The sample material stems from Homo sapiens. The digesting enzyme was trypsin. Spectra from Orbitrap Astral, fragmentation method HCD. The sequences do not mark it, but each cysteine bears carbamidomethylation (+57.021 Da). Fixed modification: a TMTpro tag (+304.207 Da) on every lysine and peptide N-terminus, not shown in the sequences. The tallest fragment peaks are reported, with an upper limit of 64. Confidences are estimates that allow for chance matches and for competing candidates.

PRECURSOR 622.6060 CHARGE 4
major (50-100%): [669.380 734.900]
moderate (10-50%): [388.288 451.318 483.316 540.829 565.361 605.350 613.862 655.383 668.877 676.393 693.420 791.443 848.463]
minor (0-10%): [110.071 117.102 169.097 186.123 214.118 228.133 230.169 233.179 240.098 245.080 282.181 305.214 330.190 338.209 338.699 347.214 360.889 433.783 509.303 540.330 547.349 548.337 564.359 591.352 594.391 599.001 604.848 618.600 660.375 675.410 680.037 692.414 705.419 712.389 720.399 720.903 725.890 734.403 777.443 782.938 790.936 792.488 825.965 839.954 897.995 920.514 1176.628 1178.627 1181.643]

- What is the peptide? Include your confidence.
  {"KEVDEQMLNVQNK": "almost certain"}

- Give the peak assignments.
  186.12 (int NV-CO); 214.12 (int NV); 228.13 (int LN); 305.21 (whole tag); 338.70 (y3-NH3^2+); 347.21 (y3^2+); 433.78 (b2^2+); 451.32 (y1); 483.32 (b3^2+); 540.83 (b4^2+); 547.35 (y2-H2O); 548.34 (y2-NH3); 565.36 (y2); 605.35 (b5^2+); 660.38 (b6-H2O^2+); 669.38 (b6^2+); 675.41 (y3-H2O); 676.39 (y3-NH3); 693.42 (y3); 725.89 (b7-H2O^2+); 734.90 (b7^2+); 791.44 (b8^2+); 792.49 (y4); 839.95 (b9-NH3^2+); 848.46 (b9^2+); 898.00 (b10^2+)

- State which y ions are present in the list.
  y1, y2, y3 and y4.

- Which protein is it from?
  Tubulin beta-4B chain (TUBB4B, P68371), residues 324 to 336; the same sequence is also encoded elsewhere (other genes: 3).

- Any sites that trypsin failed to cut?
  1, on the C-terminal side of K1.

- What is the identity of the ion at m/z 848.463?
  That peak, m/z 848.463, is b9^2+: the first 9 residues (KEVDEQMLN), charge 2+.